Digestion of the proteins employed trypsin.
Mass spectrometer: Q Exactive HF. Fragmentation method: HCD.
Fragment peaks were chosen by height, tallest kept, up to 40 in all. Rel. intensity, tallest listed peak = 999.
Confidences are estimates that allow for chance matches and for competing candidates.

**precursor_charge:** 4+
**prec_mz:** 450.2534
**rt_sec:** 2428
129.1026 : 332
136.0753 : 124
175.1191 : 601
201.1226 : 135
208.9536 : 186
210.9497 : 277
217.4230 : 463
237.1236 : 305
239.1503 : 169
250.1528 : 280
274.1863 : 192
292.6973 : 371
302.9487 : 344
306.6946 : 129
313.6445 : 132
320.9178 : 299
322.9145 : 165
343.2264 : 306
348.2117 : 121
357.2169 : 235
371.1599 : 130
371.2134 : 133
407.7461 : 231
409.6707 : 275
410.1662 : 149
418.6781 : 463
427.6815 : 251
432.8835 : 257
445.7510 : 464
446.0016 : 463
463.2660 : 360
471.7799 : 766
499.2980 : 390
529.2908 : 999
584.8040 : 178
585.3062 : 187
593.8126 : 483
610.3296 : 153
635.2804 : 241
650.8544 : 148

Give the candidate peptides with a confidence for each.
VRKDLEDQEQLLRR
How sure: 0.99

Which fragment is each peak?
529.2908 [y(8)^2] | 471.7799 [y(7)^2] | 175.1191 [y(1)] | 593.8126 [y(9)^2] | 445.7510 [precursor-H2O^4] | 446.0016 [precursor-NH3^4] | 499.2980 [b(4)] | 463.2660 [y(7)-NH3^2] | 343.2264 [y(5)^2] | 250.1528 [b(4)^2] | 407.7461 [y(6)^2] | 585.3062 [y(9)-H2O^2 M+1] | 584.8040 [y(9)-H2O^2] | 239.1503 [b(2)-NH3] | 371.2134 [b(6)^2] | 306.6946 [b(5)^2]

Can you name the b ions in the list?
b4, b5 and b6.

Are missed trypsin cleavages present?
Missed cleavage count: 3; located after R2, K3 and R13.